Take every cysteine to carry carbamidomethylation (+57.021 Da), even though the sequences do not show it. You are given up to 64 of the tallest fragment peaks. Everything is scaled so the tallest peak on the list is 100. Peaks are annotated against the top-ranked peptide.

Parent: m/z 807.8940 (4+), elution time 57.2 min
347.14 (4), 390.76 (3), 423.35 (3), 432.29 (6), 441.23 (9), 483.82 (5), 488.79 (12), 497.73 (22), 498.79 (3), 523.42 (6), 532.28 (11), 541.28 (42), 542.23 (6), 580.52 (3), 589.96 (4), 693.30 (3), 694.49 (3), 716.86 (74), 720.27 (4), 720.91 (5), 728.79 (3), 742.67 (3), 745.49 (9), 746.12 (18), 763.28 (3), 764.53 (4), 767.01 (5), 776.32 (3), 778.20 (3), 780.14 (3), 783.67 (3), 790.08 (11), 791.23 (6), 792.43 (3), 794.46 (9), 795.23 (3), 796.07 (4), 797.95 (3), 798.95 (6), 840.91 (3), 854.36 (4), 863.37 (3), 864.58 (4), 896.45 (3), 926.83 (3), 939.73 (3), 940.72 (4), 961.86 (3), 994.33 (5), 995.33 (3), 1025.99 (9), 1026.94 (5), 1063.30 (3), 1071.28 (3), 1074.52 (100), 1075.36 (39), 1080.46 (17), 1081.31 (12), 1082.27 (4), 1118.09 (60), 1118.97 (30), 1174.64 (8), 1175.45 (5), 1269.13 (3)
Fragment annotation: y16++ (1025.99) | y17++ +P (1074.52) | y17+++ (716.86) | y18++ +S (1118.09) | y18+++ (746.12) | y19++ +L (1174.64) | b6 (693.30) | b8++ +ST (441.23) | b9++ +L (497.73) | b10++ +S (541.28) | b8-H2O (863.37) | b9-H2O++ (488.79) | b10-H2O++ (532.28)
Interpretation: GHRDVQSTLSPGDQLYQVIQSWEHYRE
Confidence: 90%
Mods: none; Error: +2.6 ppm; Explained intensity: 56%; Backbone bonds with an ion: 5 of 26; Protein: Peptidoglycan recognition protein 1 (Pglyrp1, O88593); Position in protein: 156-182; Neutral mass: 3227.547 Da; Order taken from the database: G1-Q6, S7-T8, G12-E27

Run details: Biological source: Mus musculus. Conditions of this sample: strain: CD-1; material: seminal vesicle; health: orchidectomized; treatment: vehicle (corn oil); time: 5 days daily injection, 24 h after last dose. The proteins had been digested by trypsin. The instrument used was LTQ Orbitrap Velos. Fragments were measured at unit resolution, so match them within 0.5 m/z.